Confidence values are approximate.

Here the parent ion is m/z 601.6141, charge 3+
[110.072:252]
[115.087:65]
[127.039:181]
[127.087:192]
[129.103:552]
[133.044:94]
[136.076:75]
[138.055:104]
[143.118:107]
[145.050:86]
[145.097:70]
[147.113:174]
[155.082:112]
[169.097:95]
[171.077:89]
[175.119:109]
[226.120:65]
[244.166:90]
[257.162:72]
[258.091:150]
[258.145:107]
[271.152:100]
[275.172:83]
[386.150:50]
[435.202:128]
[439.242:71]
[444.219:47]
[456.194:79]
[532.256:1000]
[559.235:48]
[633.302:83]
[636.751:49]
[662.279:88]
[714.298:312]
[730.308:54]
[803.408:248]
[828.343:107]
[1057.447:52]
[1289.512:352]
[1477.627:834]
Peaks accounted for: y(1) +K 147.113, y(2) +Q 275.172, y(3) +C[+57.0215] 435.202, y(4) +P 532.256, y(5) +T 633.302, y(7) +GL 803.408, b(3) +GGR 271.152, b(5) +PA 439.242, b(7) +C[+57.0215]D 714.298, b(8) +N 828.343, b(11) +TAG 1057.447, y(1)-H2O 129.103, y(2)-H2O 257.162, y(2)-NH3 258.145, b(9)-H2O++ 456.194, int. PC[+57.0215]Q 386.150, imm(C(cam)) 133.044
Sequence: GGRPAC[+57.0215]DNTAGLTPC[+57.0215]QK
Match probability: 99%
Runners-up: none
Modifications: carbamidomethylation on C6 and carbamidomethylation on C15; Theoretical neutral mass: 1801.8200 Da; Precursor mass error: +0.3 ppm; Matched intensity: 50%; Backbone bonds with an ion: 11 of 16; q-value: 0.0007; Organism: Exaiptasia diaphana; Order not fixed by the main ion series: G1-R3, P4-A5, C6-D7, T9-A10

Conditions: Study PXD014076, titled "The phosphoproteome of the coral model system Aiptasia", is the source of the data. Material from Exaiptasia diaphana was analysed. Conditions of this sample: material: whole anemones; extract: TiO2 phosphopeptide enrichment after high pH fractionation. Proteins were proteolysed with trypsin. Multiply charged fragments may be listed at their singly charged m/z, since the data were charge-deconvoluted.